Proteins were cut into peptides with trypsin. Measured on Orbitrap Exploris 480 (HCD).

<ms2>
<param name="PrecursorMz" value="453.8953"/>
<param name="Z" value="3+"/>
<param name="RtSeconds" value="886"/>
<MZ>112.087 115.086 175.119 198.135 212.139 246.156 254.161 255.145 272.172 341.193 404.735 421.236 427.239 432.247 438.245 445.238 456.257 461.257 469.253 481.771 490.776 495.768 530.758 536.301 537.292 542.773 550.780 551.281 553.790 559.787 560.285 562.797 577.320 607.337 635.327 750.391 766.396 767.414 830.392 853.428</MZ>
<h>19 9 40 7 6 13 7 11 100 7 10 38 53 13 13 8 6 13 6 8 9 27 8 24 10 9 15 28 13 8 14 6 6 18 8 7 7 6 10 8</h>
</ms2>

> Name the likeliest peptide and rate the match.
(+304.21)-SSGATGRS(+79.97)PR (99%)

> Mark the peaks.
immonium R-NH3 at 112.087, y1+ at 175.119, y2-H2O+ at 254.161, y2-NH3+ at 255.145, y2+ at 272.172, y3-H3PO4+ at 341.193, precursor-H3PO4+++ at 421.236, b7++ at 461.257, b8-H3PO4++ at 495.768, b3+ at 536.301, b4+ at 607.337

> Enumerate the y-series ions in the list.
y1 and y2.

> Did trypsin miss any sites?
The count is 1, after R7.

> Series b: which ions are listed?
b3, b4 and b7.